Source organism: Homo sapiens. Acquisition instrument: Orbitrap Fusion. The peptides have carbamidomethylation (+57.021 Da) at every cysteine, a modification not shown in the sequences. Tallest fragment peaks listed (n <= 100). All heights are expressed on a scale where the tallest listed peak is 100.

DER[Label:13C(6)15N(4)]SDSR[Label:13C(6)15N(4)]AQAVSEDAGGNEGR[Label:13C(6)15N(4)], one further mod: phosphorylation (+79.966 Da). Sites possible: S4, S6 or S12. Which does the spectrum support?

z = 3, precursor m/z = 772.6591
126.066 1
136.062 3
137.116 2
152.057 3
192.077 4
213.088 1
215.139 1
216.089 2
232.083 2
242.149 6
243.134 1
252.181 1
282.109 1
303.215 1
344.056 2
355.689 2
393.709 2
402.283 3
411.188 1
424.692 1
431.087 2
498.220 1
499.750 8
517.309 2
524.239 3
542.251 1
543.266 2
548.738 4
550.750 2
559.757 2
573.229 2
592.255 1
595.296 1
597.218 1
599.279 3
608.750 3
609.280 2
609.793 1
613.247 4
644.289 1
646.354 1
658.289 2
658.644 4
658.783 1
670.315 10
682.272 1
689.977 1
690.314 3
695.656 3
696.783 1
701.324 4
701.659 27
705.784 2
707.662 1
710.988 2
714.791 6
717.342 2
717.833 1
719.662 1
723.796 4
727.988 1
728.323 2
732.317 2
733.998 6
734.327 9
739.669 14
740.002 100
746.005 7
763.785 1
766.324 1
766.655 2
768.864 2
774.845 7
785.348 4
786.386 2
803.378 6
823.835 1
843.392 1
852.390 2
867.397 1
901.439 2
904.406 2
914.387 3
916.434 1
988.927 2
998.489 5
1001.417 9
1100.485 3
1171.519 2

Modification at S6 explains b4 at 498.220 and b5 at 613.247; modification at S4 does not. It is S6, and not S12, that fits b10 2+ at 608.750, y10 at 1001.417 and y11 at 1100.485. The site is S6, and the peptide is written DER[Label:13C(6)15N(4)]SDS[Phospho]R[Label:13C(6)15N(4)]AQAVSEDAGGNEGR[Label:13C(6)15N(4)].

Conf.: high, 99%
Identified fragments:
y2	242.149
b3	411.188
b7-H3PO4 2+	424.692
b4	498.220
y5-H2O	524.239
y5	542.251
y11 2+	550.750
b10-H3PO4 2+	559.757
b9 2+	573.229
y6	599.279
b10 2+	608.750
b5	613.247
b11 2+	658.289
b11 2+ isotope	658.783
y7	670.315
b6-H3PO4	682.272
b13-H3PO4 2+	717.342
b13-H3PO4 2+ isotope	717.833
y20 3+	734.327
precursor-H3PO4 3+	740.002
b13 2+	766.324
precursor-H2O 3+	766.655
y15 2+	768.864
b14-H3PO4 2+	774.845
y8	785.348
y16-H3PO4 2+	803.378
b14 2+	823.835
b17-H3PO4 2+	867.397
y18-H3PO4 2+	904.406
y9	914.387
b19-H3PO4 2+	988.927
y10	1001.417
y11	1100.485
y12	1171.519